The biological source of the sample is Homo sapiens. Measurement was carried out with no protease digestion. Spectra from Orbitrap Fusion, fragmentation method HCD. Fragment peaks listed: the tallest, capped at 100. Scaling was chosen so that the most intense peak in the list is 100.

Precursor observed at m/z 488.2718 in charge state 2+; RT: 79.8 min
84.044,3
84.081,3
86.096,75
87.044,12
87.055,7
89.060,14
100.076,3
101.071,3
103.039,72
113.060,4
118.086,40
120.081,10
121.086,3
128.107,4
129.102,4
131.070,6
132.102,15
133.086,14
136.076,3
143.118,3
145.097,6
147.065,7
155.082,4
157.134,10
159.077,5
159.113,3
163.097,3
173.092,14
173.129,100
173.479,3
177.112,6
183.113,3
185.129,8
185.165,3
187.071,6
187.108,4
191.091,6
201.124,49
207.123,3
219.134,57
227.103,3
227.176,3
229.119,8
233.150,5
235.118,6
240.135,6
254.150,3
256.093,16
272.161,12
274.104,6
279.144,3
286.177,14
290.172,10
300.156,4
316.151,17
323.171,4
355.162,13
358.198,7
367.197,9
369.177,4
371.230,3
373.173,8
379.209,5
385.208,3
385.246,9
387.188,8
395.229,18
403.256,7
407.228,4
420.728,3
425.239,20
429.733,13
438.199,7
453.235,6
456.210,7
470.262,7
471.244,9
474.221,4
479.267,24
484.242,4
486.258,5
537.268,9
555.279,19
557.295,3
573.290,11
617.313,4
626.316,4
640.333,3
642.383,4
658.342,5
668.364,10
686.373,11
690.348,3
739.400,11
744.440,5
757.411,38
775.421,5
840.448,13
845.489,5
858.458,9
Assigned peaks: 118.086 y1, 219.134 y2, 290.172 y3, 403.256 y4, 775.421 y8, 201.124 b2, 316.151 b3, 387.188 b4, 474.221 b5, 573.290 b6, 686.373 b7, 757.411 b8, 858.458 b9, 100.076 y1-H2O, 272.161 y3-H2O, 385.246 y4-H2O, 642.383 y7-H2O, 183.113 b2-H2O, 369.177 b4-H2O, 456.210 b5-H2O, 555.279 b6-H2O, 668.364 b7-H2O, 739.400 b8-H2O, 840.448 b9-H2O, 173.129 a2, 479.267 parent-H2O(2+), 145.097 internal-AT-CO, 155.082 internal-AT-H2O, 157.134 internal-IA-CO, 159.077 internal-AS, 159.113 internal-SV-CO, 173.092 internal-AT, 185.129 internal-IA, 187.071 internal-DA, 187.108 internal-SV, 229.119 internal-LD, 256.093 internal-DAS-H2O, 274.104 internal-DAS, 286.177 internal-IAT, 300.156 internal-LDA, 371.230 internal-ASVI, 373.173 internal-DASV, 86.096 L/I immonium
Top candidate: SLDASVIATV
ID confidence: 99%
Precursor error: +0.6 ppm | Bond coverage: 8 of 9 | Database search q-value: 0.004 | Source protein: Antiviral innate immune response receptor RIG-I (RIGI, O95786) | Position in protein: 433-442